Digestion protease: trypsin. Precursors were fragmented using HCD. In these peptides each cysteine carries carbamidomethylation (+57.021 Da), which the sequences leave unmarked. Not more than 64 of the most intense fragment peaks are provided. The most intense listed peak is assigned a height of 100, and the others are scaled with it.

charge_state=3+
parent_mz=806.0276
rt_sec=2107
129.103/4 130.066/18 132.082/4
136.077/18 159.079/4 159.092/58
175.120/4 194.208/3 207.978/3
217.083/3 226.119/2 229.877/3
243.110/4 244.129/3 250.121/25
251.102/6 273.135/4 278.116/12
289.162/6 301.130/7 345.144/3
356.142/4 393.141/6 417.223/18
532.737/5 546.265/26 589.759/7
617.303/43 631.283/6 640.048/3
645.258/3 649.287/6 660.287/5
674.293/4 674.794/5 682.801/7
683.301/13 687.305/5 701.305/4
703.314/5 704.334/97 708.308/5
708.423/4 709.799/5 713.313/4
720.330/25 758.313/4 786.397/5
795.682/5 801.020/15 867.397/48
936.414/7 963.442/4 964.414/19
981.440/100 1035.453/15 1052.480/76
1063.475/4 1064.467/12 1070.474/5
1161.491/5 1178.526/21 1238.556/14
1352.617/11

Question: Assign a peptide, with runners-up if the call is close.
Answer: NYN(+0.98)KQASEQNWANYSAEQNR (very likely, 90%) or N(+0.98)YNKQASEQNWANYSAEQNR (long shot, 5%)
The doubt is over which residue is modified.

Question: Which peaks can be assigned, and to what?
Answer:
y8: 981.440
y6: 704.334
y9: 1052.480
immonium W: 159.092
y7: 867.397
y5: 617.303
y4: 546.265
b6: 720.330
a2: 250.121
y8-NH3: 964.414
y3: 417.223
immonium Y: 136.077
y9-NH3: 1035.453
y10: 1238.556
b9: 1064.467
b2: 278.116
y11: 1352.617
b8: 936.414
b11++: 682.801
b10++: 589.759
int. NW: 301.130
b3: 393.141
int. YS: 251.102
b5-H2O: 631.283
y2: 289.162
b12-NH3++: 709.799
b9++: 532.737
b10-NH3: 1161.491
b11-NH3++ iso1: 674.794
y6-NH3: 687.305
b6-NH3: 703.314
int. NW-CO: 273.135
y8-H2O: 963.442
int. QN: 243.110
y1: 175.120
b11-NH3++: 674.293
int. SEQ: 345.144
int. N(+0.98)K: 244.129
int. SE: 217.083

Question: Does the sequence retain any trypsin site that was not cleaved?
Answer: 1 left uncut: after K4.

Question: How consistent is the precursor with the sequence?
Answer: Theory gives m/z 806.0231; the error is then +5.5 ppm.

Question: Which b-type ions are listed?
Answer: b2, b3, b6, b8, b9, b10 and b11.

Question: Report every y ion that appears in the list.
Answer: y1, y2, y3, y4, y5, y6, y7, y8, y9, y10 and y11.